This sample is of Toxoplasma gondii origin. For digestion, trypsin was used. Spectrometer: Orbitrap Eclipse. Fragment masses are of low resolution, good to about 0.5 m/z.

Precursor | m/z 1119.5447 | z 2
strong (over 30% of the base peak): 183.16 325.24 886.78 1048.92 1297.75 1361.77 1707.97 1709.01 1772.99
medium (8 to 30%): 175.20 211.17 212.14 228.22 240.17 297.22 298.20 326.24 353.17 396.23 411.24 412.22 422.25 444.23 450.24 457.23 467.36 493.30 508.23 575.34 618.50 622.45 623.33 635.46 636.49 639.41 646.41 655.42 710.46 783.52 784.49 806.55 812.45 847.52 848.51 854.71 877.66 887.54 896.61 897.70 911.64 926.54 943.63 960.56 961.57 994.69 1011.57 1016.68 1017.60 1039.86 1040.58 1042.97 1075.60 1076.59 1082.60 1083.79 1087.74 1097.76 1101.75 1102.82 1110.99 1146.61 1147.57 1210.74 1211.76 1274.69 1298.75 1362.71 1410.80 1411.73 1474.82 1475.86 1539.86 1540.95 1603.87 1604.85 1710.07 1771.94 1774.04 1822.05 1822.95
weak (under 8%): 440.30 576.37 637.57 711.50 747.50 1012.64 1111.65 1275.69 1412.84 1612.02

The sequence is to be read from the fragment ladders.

Precursor m/z = 1119.5447, charge = 2+, neutral mass = 2237.075 Da.

The y ladder begins at 19.018 (water plus a proton) and is read from the C-terminus:
y1 175.20: +156.18 = R
y3 508.23: +333.03 = a gap that may be F + W, or M(+15.99) + W (this step gives no order)
y4 639.41: +131.18 = M
y5 710.46: +71.05 = A
y6 847.52: +137.06 = H
y7 960.56: +113.04 = L/I
y8 1075.60: +115.04 = D
y9 1146.61: +71.01 = A
y10 1274.69: +128.08 = K/Q
y11 1361.77: +87.08 = S
y12 1474.82: +113.05 = L/I
y13 1603.87: +129.05 = E
y15 1771.94: +168.07 = a gap that may be A + P (this step gives no order)
Difference between MH+ and the last y ion: 466.14 = an unresolved gap

Series: b; read from: N-terminus; start: a proton (1.007):
b ion 240.17: +239.16 = an unresolved gap
b ion 353.17: +113.00 = L/I
b ion 467.36: +114.19 = N
b ion 635.46: +168.10 = a gap that may be A + P (this step gives no order)
b ion 877.66: +242.20 = a gap that may be E + L/I, or K/Q + N (this step gives no order)

Together the steps give [239.16]LN[168.10]ELS(K/Q)ADLHAM[333.03]R, with each open stretch written as its mass. Leu and Ile weigh the same, so both are written L.

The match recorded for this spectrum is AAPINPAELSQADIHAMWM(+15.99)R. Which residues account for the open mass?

AAP weighs 239.127, for the gap of 239.16.
PA weighs 168.090, for the gap of 168.10.
WM(+15.99) weighs 333.115, for the gap of 333.03.
The whole peptide comes to 2237.072 Da, against 2237.075 measured.

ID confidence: fairly confident
Next best: AAPINPAELSQADIHAM(+15.99)WMR (doubtful)
Explained peaks for the leading candidate: [(175.20, "y1"), (240.17, "b3"), (325.24, "a4"), (353.17, "b4"), (450.24, "b5-NH3"), (467.36, "b5"), (508.23, "y3"), (618.50, "b7-NH3"), (635.46, "b7"), (639.41, "y4"), (710.46, "y5"), (711.50, "y5 iso1"), (747.50, "b8-NH3"), (847.52, "y6"), (848.51, "y6 iso1"), (877.66, "b9"), (886.78, "y15++"), (960.56, "y7"), (961.57, "y7 iso1"), (1048.92, "y18++"), (1075.60, "y8"), (1076.59, "y8 iso1"), (1146.61, "y9"), (1147.57, "y9 iso1"), (1274.69, "y10"), (1275.69, "y10 iso1"), (1361.77, "y11"), (1362.71, "y11 iso1"), (1474.82, "y12"), (1475.86, "y12 iso1"), (1603.87, "y13"), (1604.85, "y13 iso1"), (1771.94, "y15"), (1772.99, "y15 iso1")]